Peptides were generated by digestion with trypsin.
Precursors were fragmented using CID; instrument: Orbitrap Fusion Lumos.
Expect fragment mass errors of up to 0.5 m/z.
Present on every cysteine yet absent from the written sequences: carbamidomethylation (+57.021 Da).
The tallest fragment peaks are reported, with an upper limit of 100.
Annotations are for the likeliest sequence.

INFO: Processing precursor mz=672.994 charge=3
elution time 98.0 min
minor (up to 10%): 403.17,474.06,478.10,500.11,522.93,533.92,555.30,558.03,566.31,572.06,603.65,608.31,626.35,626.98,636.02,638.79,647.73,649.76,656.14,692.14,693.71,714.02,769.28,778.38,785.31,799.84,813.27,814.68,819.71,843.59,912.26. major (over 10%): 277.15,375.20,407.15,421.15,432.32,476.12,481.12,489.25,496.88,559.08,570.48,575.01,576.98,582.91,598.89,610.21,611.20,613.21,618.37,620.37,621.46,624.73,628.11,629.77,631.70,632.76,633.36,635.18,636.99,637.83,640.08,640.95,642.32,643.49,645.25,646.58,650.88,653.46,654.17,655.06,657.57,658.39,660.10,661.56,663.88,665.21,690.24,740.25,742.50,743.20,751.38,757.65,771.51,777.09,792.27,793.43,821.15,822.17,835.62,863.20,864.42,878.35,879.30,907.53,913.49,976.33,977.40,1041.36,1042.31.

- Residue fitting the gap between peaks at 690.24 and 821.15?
  They sit 130.91 apart, and that matches methionine (M) (residue mass 131.04).

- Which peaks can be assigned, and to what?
  375.20: y3, 476.12: y4, 690.24: y6, 821.15: y7, 878.35: y8, 1041.36: y9, 613.21: y11^2, 645.25: b6, 792.27: b7, 863.20: b8, 976.33: b9, 570.48: b10^2, 598.89: b11^2, 771.51: b14^2, 822.17: b15^2, 977.40: b9 13C, 1042.31: y9 13C

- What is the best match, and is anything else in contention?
  FEEPAAFAIYGMDVTSLR
Posterior probability: 0.99
Close rivals: none